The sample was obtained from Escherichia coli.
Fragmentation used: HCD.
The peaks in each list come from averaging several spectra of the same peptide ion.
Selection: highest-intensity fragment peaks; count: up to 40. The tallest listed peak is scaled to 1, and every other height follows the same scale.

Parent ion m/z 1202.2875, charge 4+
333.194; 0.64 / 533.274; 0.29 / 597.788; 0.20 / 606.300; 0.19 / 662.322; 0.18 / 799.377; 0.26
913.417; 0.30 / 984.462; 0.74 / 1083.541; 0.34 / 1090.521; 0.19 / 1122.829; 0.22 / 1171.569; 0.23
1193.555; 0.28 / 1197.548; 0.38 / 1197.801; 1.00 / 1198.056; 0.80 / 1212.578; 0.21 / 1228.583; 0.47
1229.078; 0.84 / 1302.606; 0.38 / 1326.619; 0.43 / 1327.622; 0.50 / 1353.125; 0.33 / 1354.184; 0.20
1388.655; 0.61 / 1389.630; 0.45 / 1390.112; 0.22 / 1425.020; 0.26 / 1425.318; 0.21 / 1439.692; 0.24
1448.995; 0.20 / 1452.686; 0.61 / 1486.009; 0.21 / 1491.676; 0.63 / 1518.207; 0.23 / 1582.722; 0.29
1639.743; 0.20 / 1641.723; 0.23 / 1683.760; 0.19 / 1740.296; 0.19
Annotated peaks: 333.194 [y2+], 533.274 [y4+], 597.788 [y10-H2O++], 662.322 [y5+], 799.377 [y6+], 913.417 [y7+], 984.462 [y8+], 1083.541 [y9+], 1122.829 [b28+++], 1171.569 [b19++], 1197.801 [parent-H2O++++], 1198.056 [parent-NH3++++], 1212.578 [y10+], 1229.078 [b20++], 1302.606 [b21++], 1327.622 [y11+], 1353.125 [b22++], 1388.655 [b12+], 1425.318 [b36+++], 1448.995 [b37+++], 1452.686 [b24++], 1518.207 [b25++], 1582.722 [b26++], 1683.760 [b28++], 1740.296 [b29++]
Sequences that fit:
- MGEIVTDRLEEN(deam)FRELMNYDFTAQMEN(deam)SLDQ(deam)VANHEAEWK (0.35)
- MGEIVTDRLEENFRELMN(deam)YDFTAQMEN(deam)SLDQ(deam)VANHEAEWK (0.25)
- MGEIVTDRLEEN(deam)FRELMNYDFTAQMEN(deam)SLDQVAN(deam)HEAEWK (0.15)
- MGEIVTDRLEENFRELMN(deam)YDFTAQMEN(deam)SLDQVAN(deam)HEAEWK (0.10)
Source protein: DNA topoisomerase 1 (topA, P06612)
Species: Escherichia coli